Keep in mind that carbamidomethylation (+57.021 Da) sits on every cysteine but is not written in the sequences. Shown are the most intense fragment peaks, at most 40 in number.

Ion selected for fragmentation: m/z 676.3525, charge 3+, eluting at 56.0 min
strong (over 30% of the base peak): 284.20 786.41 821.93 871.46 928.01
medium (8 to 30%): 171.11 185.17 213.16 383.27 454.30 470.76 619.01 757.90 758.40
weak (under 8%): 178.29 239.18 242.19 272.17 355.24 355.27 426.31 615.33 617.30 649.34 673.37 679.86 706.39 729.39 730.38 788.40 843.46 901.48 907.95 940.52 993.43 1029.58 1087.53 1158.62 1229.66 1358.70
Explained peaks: 617.30 y5, 730.38 y6 +I, 843.46 y7 +L, 940.52 y8 +P, 470.76 y8 2+, 907.95 y15 2+, 213.16 b2 +LV, 1087.53 b9, 649.34 b11 2+ +PL, 185.17 a2
Peptide: LVE[Methyl]YHQMTAPLIGYYSK
Match confidence: unlikely, 35%
Other contenders: none of these, likely, 65%

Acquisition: The sample is from Escherichia coli. Conditions of this sample: fraction: peptide SEC fraction 8. The digest was prepared with trypsin. The mass spectrometer used was Orbitrap Fusion Lumos, with HCD as the fragmentation method.